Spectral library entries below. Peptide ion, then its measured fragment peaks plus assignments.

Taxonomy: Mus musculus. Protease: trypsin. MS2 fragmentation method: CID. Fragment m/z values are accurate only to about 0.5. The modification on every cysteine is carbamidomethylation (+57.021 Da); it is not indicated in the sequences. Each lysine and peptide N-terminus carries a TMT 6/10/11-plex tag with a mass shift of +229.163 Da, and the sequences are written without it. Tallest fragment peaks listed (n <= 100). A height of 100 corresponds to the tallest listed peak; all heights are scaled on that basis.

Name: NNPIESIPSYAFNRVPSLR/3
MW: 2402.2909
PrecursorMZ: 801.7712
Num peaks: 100
320.4 7
334.9 3
344.1 10 b1
430.1 7 a2
431.2 4
433.6 7
442.0 4
458.2 35 b2
472.1 12 y4
473.1 6
571.1 11 y5
640.2 3
641.1 4
668.3 8 b4
669.2 3 b4 13C
695.1 6
695.8 8
701.3 3
704.0 22 y12 2+
706.3 3
738.5 6
744.2 5
753.1 5
756.5 3
758.0 6
759.4 5
760.6 7
766.4 3
767.3 5
769.5 6
771.1 6
773.8 8
775.5 6
780.3 8 b5-NH3
781.1 9
782.0 4
782.8 3
783.7 4
784.5 7
785.2 9
786.0 13
786.8 13
787.7 8
788.6 6
790.3 15
792.1 20
793.3 10
796.2 100
797.5 8
824.4 4
828.3 3
866.2 10 b6-H2O
867.1 3 b6-H2O 13C
868.4 13 y15 2+
869.4 4
884.2 9 b6
885.2 4 b6 13C
886.2 5
887.1 3
896.9 4
899.7 3
917.1 13 b14 2+
918.1 4
952.9 5
966.4 13 b15 2+
967.2 11
971.1 4
973.8 85 y17 2+
975.4 5
979.1 8
980.2 8
981.3 3
997.4 21 b7
998.5 4 b7 13C
999.2 3
1021.7 3
1022.6 6
1030.1 4
1031.1 31
1035.6 3
1036.6 3
1043.3 5
1058.6 10 b17 2+
1059.5 4
1087.4 10
1088.1 9
1100.0 5
1101.2 14
1106.4 5
1114.6 10
1115.5 39 b18 2+
1116.8 5
1123.1 14
1123.8 31
1124.5 52
1125.5 26
1364.4 3
1389.4 11
1390.5 13
1391.3 3
Posterior probability: 0.99

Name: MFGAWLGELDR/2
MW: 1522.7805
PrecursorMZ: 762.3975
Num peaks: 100
230.2 7
333.2 6 a1
361.2 14 b1
376.2 12
403.2 11 y3
456.3 8
489.2 7
508.3 14
555.3 30
556.3 20
558.1 7
565.3 9 b3
569.1 9
570.1 6
586.3 13
589.3 10 y5
607.9 14
621.9 5
623.1 6
631.8 15
636.2 14 b4
663.3 7
668.3 22
669.4 20
675.2 5
678.5 7
680.2 8
687.2 7
696.3 53
699.1 6
702.3 17 y6
704.8 11
706.1 8
712.7 11
713.9 12
719.7 16
720.7 9
723.0 6
724.2 6
727.3 13
729.6 11
731.1 7
732.3 9
733.3 11
734.2 9
736.1 23
738.7 8
741.2 100
744.1 17
745.1 32
746.3 8
747.2 52
749.2 67
750.6 20
751.7 10
753.5 68 prec-H2O 2+
755.0 8
769.4 13
770.4 13
775.1 6
794.3 10
816.2 8
822.2 23 b5
837.2 5
841.7 7
855.1 17
856.2 15
858.3 9
862.1 10
863.9 7
872.9 6
875.2 6
888.2 15 y7
910.8 6
911.7 6
929.8 7
935.3 23 b6
946.4 15
950.2 12
954.3 10
955.5 22
960.1 17
963.4 5
968.2 12
969.2 21
992.5 7 b7
1016.3 20 y9
1068.2 6
1115.6 9
1121.5 31 b8
1163.6 40 y10
1262.5 9
1294.5 9
1349.5 46 b10
1350.5 8 b10 13C
1365.5 8
1366.5 15
1367.5 12
1368.5 12
1369.7 13
Posterior probability: 0.99

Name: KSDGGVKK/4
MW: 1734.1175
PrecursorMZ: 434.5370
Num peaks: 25
230.2 3
280.3 2
294.1 1
346.8 3
392.4 3
395.3 22 b3 2+
402.3 4
413.3 6
416.8 1
427.1 1
430.1 4
460.0 3
473.8 22 y5 2+
475.2 1
502.6 7
520.9 5
522.0 5
527.1 100
528.6 1
531.3 2
536.7 3
574.9 4 y7 2+
711.1 1
712.5 2
713.6 2
Posterior probability: 0.99